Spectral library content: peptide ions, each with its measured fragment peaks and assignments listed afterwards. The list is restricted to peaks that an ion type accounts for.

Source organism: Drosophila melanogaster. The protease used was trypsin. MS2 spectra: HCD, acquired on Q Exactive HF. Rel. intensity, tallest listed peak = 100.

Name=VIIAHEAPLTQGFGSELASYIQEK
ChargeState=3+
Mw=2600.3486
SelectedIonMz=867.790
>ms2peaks
101.071 ... 21 <Q immonium>
102.055 ... 7 <E immonium>
110.072 ... 23 <H immonium>
120.081 ... 100 <F immonium>
129.102 ... 29 <y(1)-H2O>
130.086 ... 9 <y(1)-NH3>
136.076 ... 25 <Y immonium>
147.113 ... 17 <y(1)>
177.103 ... 6 <int(GF-CO)>
185.165 ... 14 <a(2)>
186.087 ... 6 <int(QG)>
205.097 ... 6 <int(GF)>
212.103 ... 8 <int(TQ-H2O)>
213.160 ... 14 <b(2)>
215.139 ... 6 <int(LT)>
230.113 ... 10 <int(TQ)>
242.150 ... 8 <int(IQ)>
258.144 ... 7 <y(2)-H2O>
276.156 ... 8 <y(2)>
292.129 ... 12 <int(FGS)>
338.147 ... 6 <int(AHE)>
386.205 ... 12 <y(3)-H2O>
387.187 ... 14 <y(3)-NH3>
404.214 ... 22 <y(3)>
416.241 ... 6 <b(8)++>
514.301 ... 7 <b(10)-H2O++>
517.299 ... 22 <y(4)>
534.337 ... 5 <b(5)>
615.841 ... 14 <b(12)++>
663.384 ... 17 <b(6)>
680.362 ... 9 <y(5)>
734.420 ... 46 <b(7)>
767.394 ... 23 <y(6)>
831.467 ... 6 <b(8)>
838.431 ... 28 <y(7)>
944.558 ... 16 <b(9)>
951.514 ... 16 <y(8)>
1027.594 ... 7 <b(10)-H2O>
1167.592 ... 7 <y(10)>
1224.612 ... 16 <y(11)>
ID confidence: 0.99

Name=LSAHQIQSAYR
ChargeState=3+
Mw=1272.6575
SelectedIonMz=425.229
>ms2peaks
101.071 ... 21 <Q immonium>
110.072 ... 100 <H immonium>
112.087 ... 9 <R-NH3 immonium>
136.076 ... 41 <Y immonium>
158.092 ... 14 <y(1)-NH3>
173.129 ... 15 <a(2)>
175.119 ... 59 <y(1)>
201.124 ... 13 <b(2)>
209.104 ... 20 <int(AH)>
244.165 ... 12 <a(3)>
266.125 ... 17 <int(HQ)>
278.125 ... 13 <int(SAH-H2O)>
296.135 ... 23 <int(SAH)>
321.155 ... 12 <y(2)-NH3>
337.164 ... 8 <int(AHQ)>
338.185 ... 12 <y(2)>
409.220 ... 20 <b(4)>
493.245 ... 9 <y(8)-NH3++>
496.252 ... 56 <y(4)>
501.759 ... 21 <y(8)++>
537.278 ... 23 <b(5)>
580.794 ... 8 <y(10)++>
607.284 ... 13 <y(5)-NH3>
624.309 ... 30 <y(5)>
737.395 ... 33 <y(6)>
848.429 ... 15 <b(8)-NH3>
865.453 ... 39 <b(8)>
ID confidence: 0.99